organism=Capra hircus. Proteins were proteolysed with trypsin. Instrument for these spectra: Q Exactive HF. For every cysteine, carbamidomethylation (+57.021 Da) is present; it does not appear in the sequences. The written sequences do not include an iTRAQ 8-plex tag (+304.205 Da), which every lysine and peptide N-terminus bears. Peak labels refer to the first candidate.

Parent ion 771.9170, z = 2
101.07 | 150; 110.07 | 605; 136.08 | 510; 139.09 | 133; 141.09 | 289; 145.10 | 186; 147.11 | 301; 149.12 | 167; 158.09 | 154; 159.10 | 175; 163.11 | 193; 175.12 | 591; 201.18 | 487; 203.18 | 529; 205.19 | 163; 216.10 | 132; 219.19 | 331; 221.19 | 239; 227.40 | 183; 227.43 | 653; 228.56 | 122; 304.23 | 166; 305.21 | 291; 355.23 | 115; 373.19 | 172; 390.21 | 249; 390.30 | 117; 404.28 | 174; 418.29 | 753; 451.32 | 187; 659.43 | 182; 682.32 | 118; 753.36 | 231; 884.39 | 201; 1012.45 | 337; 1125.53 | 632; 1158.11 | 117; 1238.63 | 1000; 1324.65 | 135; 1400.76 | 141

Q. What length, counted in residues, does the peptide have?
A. The peptide is 10 residues long.

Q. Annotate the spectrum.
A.
* 101.07 = immonium Q
* 136.08 = immonium Y
* 158.09 = y1-17
* 175.12 = y1
* 305.21 = cleaved tag
* 373.19 = y3-17
* 390.21 = y3
* 390.30 = a1
* 418.29 = b1
* 659.43 = b3
* 682.32 = y5
* 753.36 = y6
* 884.39 = y7
* 1012.45 = y8
* 1125.53 = y9

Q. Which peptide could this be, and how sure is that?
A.
1. LIQMAYESQR (firm, 99%)

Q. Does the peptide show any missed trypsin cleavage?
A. Missed cleavages: none.